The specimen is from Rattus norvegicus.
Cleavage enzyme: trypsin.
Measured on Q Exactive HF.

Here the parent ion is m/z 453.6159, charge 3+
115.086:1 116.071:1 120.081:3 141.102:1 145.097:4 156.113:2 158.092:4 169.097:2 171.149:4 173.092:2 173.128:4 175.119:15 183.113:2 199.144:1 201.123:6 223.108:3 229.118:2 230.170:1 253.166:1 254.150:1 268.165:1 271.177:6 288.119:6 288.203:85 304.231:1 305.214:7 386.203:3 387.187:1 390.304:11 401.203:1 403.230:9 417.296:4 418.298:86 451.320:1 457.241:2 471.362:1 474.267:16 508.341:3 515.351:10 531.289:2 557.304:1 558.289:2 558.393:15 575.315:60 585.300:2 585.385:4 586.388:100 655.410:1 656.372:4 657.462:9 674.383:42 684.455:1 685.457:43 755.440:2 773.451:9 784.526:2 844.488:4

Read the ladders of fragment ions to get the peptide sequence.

Converting the precursor at m/z 453.6159 (3+) to neutral mass gives 1357.826 Da.

Series: y; read from: C-terminus; start: water plus a proton (19.018):
y1 175.119: +156.101 = R
y2 288.203: +113.084 = L/I
y3 403.230: +115.027 = D
y4 474.267: +71.037 = A
y5 575.315: +101.048 = T
y6 674.383: +99.068 = V
y7 773.451: +99.068 = V
y8 844.488: +71.037 = A
Spacing between the final y ion and MH+: 514.35 = perhaps L/I + P, after taking off the terminal +304.21 (order unknown)

b series from the N-terminal end, starting value H+ (1.007):
b1 418.298: +417.291 = L/I with the terminal +304.21
b2 515.351: +97.053 = P
b3 586.388: +71.037 = A
b4 685.457: +99.069 = V
b5 784.526: +99.069 = V

The peptide (+304.21)-LPAVVTADLR is the match, with a theoretical mass of 1357.825 Da. Telling L from I takes more than these masses.

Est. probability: 99%
Fragment assignments:
int. PA-CO	141.102
int. TA-CO	145.097
y1-NH3	158.092
int. PA	169.097
int. VV-CO	171.149
int. TA	173.092
int. VT-CO	173.128
y1	175.119
int. VT-H2O	183.113
int. VV	199.144
int. VT	201.123
int. DL	229.118
int. PAV	268.165
y2-NH3	271.177
int. TAD	288.119
y2	288.203
tag ion	305.214
y3-NH3	386.203
int. VTAD	387.187
a1	390.304
int. TADL	401.203
y3	403.230
b1	418.298
y4-NH3	457.241
y4	474.267
b2	515.351
y5-H2O	557.304
y5-NH3	558.289
a3	558.393
y5	575.315
b3	586.388
y6-H2O	656.372
a4	657.462
y6	674.383
b4	685.457
y7-H2O	755.440
y7	773.451
b5	784.526
y8	844.488